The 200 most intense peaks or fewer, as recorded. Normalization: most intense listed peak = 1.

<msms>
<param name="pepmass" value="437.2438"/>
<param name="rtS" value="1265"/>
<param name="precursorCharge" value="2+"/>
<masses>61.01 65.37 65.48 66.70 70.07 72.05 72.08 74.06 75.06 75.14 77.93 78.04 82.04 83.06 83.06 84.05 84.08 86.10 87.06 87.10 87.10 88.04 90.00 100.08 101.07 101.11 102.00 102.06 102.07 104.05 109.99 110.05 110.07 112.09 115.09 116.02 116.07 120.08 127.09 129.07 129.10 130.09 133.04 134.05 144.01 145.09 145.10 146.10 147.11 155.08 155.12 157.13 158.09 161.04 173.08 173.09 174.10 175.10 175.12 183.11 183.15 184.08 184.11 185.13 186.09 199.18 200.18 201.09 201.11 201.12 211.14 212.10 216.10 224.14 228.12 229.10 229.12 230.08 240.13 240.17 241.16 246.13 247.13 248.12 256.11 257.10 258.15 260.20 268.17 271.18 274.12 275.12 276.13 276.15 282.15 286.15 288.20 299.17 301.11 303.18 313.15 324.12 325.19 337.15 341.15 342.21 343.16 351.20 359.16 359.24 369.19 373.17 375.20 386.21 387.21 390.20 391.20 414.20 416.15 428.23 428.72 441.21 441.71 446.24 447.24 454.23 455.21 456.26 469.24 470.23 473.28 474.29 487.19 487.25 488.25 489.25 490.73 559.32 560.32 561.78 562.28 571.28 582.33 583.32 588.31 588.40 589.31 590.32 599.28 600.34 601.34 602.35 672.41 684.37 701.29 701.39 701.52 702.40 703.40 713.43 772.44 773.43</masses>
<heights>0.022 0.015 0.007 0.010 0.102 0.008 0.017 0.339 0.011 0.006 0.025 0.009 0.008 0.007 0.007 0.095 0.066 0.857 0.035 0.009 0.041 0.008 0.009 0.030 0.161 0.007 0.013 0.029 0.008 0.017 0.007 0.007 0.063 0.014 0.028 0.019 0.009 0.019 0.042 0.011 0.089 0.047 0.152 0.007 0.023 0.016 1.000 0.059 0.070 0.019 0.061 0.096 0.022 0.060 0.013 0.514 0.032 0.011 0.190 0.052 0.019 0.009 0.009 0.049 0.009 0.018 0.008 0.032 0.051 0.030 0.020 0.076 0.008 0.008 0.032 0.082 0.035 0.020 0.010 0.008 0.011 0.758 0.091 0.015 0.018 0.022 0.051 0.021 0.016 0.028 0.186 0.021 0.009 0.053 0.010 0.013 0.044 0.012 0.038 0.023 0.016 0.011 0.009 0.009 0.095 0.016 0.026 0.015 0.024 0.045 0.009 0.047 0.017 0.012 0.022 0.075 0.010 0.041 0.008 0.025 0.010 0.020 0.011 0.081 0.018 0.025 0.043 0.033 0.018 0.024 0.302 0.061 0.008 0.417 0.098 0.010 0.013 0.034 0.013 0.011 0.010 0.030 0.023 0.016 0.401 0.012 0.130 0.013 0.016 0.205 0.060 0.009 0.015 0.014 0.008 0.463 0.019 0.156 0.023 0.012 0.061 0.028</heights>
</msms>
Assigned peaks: 175.12 = y(1) +R, 288.20 = y(2) +I, 359.24 = y(3) +A, 473.28 = y(4) +N, 588.31 = y(5) +D, 701.39 = y(6) +L, 351.20 = y(6)^2, 772.44 = y(7) +A, 173.09 = b(2) +TA, 158.09 = y(1)-NH3, 271.18 = y(2)-NH3, 342.21 = y(3)-NH3, 456.26 = y(4)-NH3, 571.28 = y(5)-NH3, 684.37 = y(6)-NH3, 155.08 = b(2)-H2O, 268.17 = b(3)-H2O, 74.06 = a(1), 145.10 = a(2), 157.13 = AL-CO internal, 185.13 = AL internal, 186.09 = NA internal, 201.12 = LD-CO internal, 229.12 = LD internal, 230.08 = DN internal, 299.17 = NAI internal, 301.11 = DNA internal, 343.16 = LDN internal, 414.20 = ALDN internal, 86.10 = Imm-L/I, 87.06 = Imm-N, 88.04 = Imm-D, 112.09 = Imm-R-NH3, 75.06 = a(1) isotope, 87.10 = Imm-L/I isotope, 146.10 = a(2) isotope, 174.10 = b(2) isotope, 474.29 = y(4) isotope, 589.31 = y(5) isotope, 590.32 = y(5) 2nd isotope, 702.40 = y(6) isotope, 703.40 = y(6) 2nd isotope
Best match: TALDNAIR (confident)
Elemental formula: C36H64N12O13
Mass error: +1.7 ppm
Matched intensity: 52%
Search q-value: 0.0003
Order taken from the database: none
Probably mixed in: C(cam)IIPNEK [z=2] - 147.11 = y(1), 274.12 = b(2), 276.15 = y(2), 387.21 = b(3), 390.20 = y(3), 487.25 = y(4), 600.34 = y(5)

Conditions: The protein sample was treated with trypsin for digestion. The fragments were produced by HCD.